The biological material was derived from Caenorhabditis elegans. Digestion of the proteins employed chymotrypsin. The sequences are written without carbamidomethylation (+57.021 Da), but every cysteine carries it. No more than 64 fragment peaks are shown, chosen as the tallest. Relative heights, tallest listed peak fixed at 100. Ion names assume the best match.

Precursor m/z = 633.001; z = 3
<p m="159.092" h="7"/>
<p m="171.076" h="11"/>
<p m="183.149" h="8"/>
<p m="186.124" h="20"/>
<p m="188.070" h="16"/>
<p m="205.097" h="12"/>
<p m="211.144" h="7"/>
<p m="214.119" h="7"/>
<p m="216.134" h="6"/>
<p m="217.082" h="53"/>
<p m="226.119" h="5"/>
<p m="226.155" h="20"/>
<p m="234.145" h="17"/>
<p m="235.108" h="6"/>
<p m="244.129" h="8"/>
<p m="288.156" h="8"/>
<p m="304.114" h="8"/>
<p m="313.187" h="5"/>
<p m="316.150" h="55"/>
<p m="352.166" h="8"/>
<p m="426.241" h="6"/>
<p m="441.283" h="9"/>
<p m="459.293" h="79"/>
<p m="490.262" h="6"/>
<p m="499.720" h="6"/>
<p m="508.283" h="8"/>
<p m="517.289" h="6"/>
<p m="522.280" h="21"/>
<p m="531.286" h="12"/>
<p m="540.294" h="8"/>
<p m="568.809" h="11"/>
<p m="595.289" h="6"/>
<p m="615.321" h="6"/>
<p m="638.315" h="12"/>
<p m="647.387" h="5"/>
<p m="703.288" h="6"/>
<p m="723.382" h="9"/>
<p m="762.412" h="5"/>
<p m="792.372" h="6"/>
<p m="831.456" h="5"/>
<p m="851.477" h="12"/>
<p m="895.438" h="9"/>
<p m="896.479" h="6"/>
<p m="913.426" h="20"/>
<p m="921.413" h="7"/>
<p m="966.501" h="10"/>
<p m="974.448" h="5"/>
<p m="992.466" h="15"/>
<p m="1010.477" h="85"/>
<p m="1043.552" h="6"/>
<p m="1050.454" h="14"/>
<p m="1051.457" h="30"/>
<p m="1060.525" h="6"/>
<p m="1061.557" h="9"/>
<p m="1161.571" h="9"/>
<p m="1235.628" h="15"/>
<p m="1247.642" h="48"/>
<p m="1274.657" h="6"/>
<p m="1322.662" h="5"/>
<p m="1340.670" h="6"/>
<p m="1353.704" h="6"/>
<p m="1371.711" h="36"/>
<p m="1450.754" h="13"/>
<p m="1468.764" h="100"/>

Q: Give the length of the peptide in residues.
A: Residue count: 17.

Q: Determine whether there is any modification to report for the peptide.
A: Negative.

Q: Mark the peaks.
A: 234.145 = y2; 459.293 = y4; 831.456 = y7; 1060.525 = y9; 1161.571 = y10; 1274.657 = y11; 1371.711 = y12; 1468.764 = y13; 217.082 = b2; 316.150 = b3; 216.134 = y2-18; 441.283 = y4-18; 1353.704 = y12-18; 1450.754 = y13-18; 288.156 = a3; 183.149 = LP-28 internal; 211.144 = LP internal; 226.155 = PK internal; 244.129 = KD internal; 313.187 = PKS internal; 638.315 = PPLTND internal

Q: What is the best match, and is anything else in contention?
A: TDVLPPLTNDEKDPKSK [99%]

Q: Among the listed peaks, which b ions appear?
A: b2 and b3.

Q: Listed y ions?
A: y2, y4, y7, y9, y10, y11, y12 and y13.

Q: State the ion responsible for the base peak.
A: You are looking at y13 at m/z 1468.764, which corresponds to the last 13 residues (PPLTNDEKDPKSK), charge 1+.

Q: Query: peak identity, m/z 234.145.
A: At m/z 234.145: y2, corresponding to the last 2 residues (SK), charge 1+.